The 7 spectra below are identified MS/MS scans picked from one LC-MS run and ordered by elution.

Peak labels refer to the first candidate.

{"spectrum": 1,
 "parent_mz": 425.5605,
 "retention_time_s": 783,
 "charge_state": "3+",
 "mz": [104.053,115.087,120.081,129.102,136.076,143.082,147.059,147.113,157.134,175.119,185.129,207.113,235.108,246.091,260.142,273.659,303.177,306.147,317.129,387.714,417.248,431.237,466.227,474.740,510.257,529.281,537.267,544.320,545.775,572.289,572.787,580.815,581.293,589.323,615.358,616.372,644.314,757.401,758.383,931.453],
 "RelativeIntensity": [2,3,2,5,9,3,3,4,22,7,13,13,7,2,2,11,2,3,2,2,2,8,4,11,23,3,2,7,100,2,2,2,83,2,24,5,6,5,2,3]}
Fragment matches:
- internal AA-28, 115.087
- internal AA, 143.082
- a2, 157.134
- y1, 175.119
- b2, 185.129
- internal AC[+71.0371], 246.091
- y4^2, 273.659
- internal AAC[+71.0371], 317.129
- y6^2, 387.714
- y7-17^2, 466.227
- y7^2, 474.740
- y8^2, 510.257
- y4-17, 529.281
- y9-17^2, 537.267
- y9^2, 545.775
- y10-18^2, 572.289
- y10-18^2 M+1, 572.787
- y10^2, 581.293
- y5-17, 644.314
- y6-17, 757.401
Suggested sequence: LAAAC[+71.0371]LDSQRR
Match confidence: probable
Runners-up: none in contention
Probably co-isolated: AYAIQAGR, charge 2, m/z 425.23; its peaks: b2 235.108, y3 303.177, b3 306.147, y4 431.237, y5 544.320, y6 615.358

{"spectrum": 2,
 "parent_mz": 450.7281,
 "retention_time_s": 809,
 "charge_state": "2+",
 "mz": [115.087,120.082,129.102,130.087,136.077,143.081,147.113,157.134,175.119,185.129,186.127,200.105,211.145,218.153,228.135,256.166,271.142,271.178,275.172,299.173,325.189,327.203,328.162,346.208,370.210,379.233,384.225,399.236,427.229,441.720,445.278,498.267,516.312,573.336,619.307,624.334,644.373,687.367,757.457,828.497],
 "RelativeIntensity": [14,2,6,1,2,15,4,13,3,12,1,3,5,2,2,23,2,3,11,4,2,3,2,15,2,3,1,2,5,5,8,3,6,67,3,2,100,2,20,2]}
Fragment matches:
- F immonium, 120.082
- y1-18, 129.102
- y1-17, 130.087
- y1, 147.113
- p-18^2, 441.720
- y5, 624.334
Suggested sequence: EFDKFSK
Match confidence: probable
Runners-up: none in contention
Probably co-isolated: AAIAGAVAGAK, charge 2, m/z 450.27; its peaks: b2 143.081, b3 256.166, y3 275.172, b4 327.203, y4 346.208, b5 384.225, y5 445.278, y6 516.312, y7 573.336, y8 644.373, y9 757.457, y10 828.497

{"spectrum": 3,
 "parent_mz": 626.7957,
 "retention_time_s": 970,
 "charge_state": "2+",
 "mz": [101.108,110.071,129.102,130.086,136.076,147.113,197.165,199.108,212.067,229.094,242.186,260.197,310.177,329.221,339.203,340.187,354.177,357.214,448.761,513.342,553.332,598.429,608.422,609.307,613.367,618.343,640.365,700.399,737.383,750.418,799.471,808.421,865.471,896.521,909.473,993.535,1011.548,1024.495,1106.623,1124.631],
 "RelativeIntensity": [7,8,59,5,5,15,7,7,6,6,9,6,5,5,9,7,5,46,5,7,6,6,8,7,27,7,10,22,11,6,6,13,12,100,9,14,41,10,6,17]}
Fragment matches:
- K immonium, 101.108
- y1-18, 129.102
- y1-17, 130.086
- Y immonium, 136.076
- y1, 147.113
- b2-17, 212.067
- b2, 229.094
- y2, 310.177
- y6, 737.383
- y7, 808.421
- y8, 909.473
- y9, 1024.495
Suggested sequence: NNDTAANELYK
Match confidence: probable
Runners-up: none in contention
Probably co-isolated: KLDPVSPQQIK, charge 2, m/z 626.87; its peaks: b2 242.186, y2 260.197, b3 357.214, b5 553.332, y5 613.367, b6 640.365, y6 700.399, y7 799.471, y8 896.521, b9 993.535, y9 1011.548, b10 1106.623, y10 1124.631

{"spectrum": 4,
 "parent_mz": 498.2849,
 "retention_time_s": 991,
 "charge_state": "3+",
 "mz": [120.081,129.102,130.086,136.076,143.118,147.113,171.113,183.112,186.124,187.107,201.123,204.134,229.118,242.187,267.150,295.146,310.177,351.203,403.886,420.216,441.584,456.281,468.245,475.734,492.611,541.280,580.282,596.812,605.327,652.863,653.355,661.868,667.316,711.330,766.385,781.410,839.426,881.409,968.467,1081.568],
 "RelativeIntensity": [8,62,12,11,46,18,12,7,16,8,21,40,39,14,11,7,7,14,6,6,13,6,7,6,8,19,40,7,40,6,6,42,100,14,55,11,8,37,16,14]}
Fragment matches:
- y1-18, 129.102
- y1-17, 130.086
- Y immonium, 136.076
- a2, 143.118
- y1, 147.113
- b2, 171.113
- y2, 310.177
- y10^3, 403.886
- y7^2, 420.216
- y11^3, 441.584
- b8^2, 456.281
- y4, 468.245
- y8-18^2, 475.734
- p-17^3, 492.611
- y9^2, 541.280
- y10-17^2, 596.812
- y10^2, 605.327
- y11-18^2, 652.863
- y11-17^2, 653.355
- y11^2, 661.868
- y6, 711.330
- y7, 839.426
- y8, 968.467
Suggested sequence: GLLKIEKENGTYK
Match confidence: confident
Runners-up: none in contention

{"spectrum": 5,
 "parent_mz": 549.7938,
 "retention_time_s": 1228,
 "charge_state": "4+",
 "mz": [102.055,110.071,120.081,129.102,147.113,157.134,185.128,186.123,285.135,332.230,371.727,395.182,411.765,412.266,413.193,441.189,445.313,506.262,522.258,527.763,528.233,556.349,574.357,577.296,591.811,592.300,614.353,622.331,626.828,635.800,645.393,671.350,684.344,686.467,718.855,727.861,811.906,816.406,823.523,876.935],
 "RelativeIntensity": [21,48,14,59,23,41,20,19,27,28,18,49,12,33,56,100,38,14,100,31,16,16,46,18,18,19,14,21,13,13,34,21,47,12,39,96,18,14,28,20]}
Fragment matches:
- E immonium, 102.055
- H immonium, 110.071
- y1-18, 129.102
- y1, 147.113
- a2, 157.134
- b2, 185.128
- internal GK, 186.123
- y3, 332.230
- y7^2, 371.727
- y4, 445.313
- b9^2, 527.763
- y5-18, 556.349
- y5, 574.357
- b10^2, 577.296
- b11^2, 626.828
- y6, 645.393
- y18^3, 671.350
- b12^2, 684.344
- b13-18^2, 718.855
- b13^2, 727.861
- b15^2, 811.906
Suggested sequence: AIMKEC[+71.0371]GIHVVDSPAEIGKK
Match confidence: probable
Runners-up: none in contention

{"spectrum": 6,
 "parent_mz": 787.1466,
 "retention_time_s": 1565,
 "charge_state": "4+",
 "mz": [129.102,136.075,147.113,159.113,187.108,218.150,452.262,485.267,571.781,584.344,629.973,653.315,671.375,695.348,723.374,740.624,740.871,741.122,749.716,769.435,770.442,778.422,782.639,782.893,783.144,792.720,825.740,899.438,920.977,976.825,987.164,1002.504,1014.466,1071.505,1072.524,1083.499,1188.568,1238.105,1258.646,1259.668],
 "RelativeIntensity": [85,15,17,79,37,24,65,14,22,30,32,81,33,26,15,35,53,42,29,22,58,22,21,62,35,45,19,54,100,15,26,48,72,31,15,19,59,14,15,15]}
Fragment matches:
- y1-18, 129.102
- Y immonium, 136.075
- y1, 147.113
- a2, 159.113
- b2, 187.108
- y2, 218.150
- y4, 452.262
- y10^2, 571.781
- y16^3, 629.973
- y11^2, 653.315
- b7, 671.375
- y6, 695.348
- y26^4, 740.624
- y26^4 M+1, 740.871
- y26^4 M+2, 741.122
- b20^3, 749.716
- b8, 770.442
- p-18^4, 782.639
- p-17^4, 782.893
- p-17^4 M+1, 783.144
- y20^3, 792.720
- y21^3, 825.740
- y8, 899.438
- b17^2, 920.977
- y26^3, 987.164
- b18^2, 1002.504
- y9, 1014.466
- y18^2, 1083.499
- y20^2, 1188.568
- y21^2, 1238.105
Suggested sequence: SVAGDKIVPLYDDRPVDYKDGFNEPHAK
Match confidence: probable
Runners-up: none in contention

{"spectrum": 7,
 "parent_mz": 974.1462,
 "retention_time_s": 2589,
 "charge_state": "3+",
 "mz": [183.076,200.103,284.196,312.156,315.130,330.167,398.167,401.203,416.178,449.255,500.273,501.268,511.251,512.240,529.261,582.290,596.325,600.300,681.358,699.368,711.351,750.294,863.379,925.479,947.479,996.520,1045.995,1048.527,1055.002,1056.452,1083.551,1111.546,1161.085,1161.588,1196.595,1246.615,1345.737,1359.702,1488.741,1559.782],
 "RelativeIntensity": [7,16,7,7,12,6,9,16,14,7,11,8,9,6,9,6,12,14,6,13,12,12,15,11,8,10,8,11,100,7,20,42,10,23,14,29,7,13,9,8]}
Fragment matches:
- b2-17, 183.076
- b2, 200.103
- internal LAV, 284.196
- internal DTL-18, 312.156
- b3, 315.130
- internal DTL, 330.167
- b4-18, 398.167
- internal DTLA, 401.203
- b4, 416.178
- y3, 449.255
- a5, 501.268
- b5-18, 511.251
- b5-17, 512.240
- b5, 529.261
- b6-18, 582.290
- y4, 596.325
- b6, 600.300
- b7-18, 681.358
- b7, 699.368
- y5, 711.351
- y7, 925.479
- y8, 996.520
- y18-18^2, 1045.995
- y18^2, 1055.002
- y9, 1083.551
- y21^2, 1196.595
- y10, 1246.615
- y11, 1359.702
- y12, 1488.741
- y13, 1559.782
Suggested sequence: AQDTLAVIPDSSYAEIYSATIDFC[+71.0371]KK
Match confidence: probable
Runners-up: none in contention

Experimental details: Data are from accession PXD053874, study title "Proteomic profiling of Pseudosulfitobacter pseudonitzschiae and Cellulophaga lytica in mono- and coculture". The study covers Cellulophaga lytica and Pseudosulfitobacter pseudonitzschiae. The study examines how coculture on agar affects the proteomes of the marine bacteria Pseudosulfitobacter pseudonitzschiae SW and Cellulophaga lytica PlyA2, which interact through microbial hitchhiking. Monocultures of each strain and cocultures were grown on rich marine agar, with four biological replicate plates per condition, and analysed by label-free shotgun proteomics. Sample details: material: cells from agar colonies; medium: RMAR agar (1.2% agar). Peptides were produced with trypsin as the protease. Setup: Orbitrap Exploris 480, HCD.